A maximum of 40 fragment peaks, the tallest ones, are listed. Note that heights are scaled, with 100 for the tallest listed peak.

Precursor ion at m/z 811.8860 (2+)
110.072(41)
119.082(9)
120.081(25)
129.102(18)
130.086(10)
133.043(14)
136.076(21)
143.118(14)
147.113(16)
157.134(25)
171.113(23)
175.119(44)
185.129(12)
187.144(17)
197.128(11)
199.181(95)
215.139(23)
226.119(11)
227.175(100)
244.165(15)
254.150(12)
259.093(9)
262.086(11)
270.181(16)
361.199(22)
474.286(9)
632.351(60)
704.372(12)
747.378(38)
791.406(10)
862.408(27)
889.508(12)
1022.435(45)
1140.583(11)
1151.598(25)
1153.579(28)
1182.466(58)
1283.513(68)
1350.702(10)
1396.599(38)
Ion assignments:
175.119 → y_1 +R
361.199 → y_2 +W
474.286 → y_3 +I
632.351 → y_5 +GT
747.378 → y_6 +D
862.408 → y_7 +D
1022.435 → y_8 +C(cam)
1182.466 → y_9 +C(cam)
1283.513 → y_10 +T
1396.599 → y_11 +L
227.175 → b_2 +IL
199.181 → a_2
187.144 → int LT-CO
197.128 → int LT-H2O
215.139 → int LT
262.086 → int TC(cam)
133.043 → C(cam) immonium
Interpretation: ILLTC(cam)C(cam)DDGTIWR (confident)
Modified residues: carbamidomethylation on C5 and carbamidomethylation on C6; Chemical formula: C69H111N19O22S2; Calculated mass: 1621.7592 Da; Precursor error: -1.1 ppm; Bond coverage: 10 of 12; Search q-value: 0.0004; Measured neutral mass: 1621.757 Da

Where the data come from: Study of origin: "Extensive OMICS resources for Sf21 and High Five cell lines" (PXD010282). The study's record names Spodoptera frugiperda and Trichoplusia ni. Sample details: strain: Sf21; material: cells; extract: tryptic peptides, high pH reversed-phase prefractionated; method: MaxQuant Andromeda peak list, HCD FTMS. Proteolysis was carried out with trypsin. Fragment m/z values are singly charged equivalents where a charge could be assigned, and as recorded otherwise.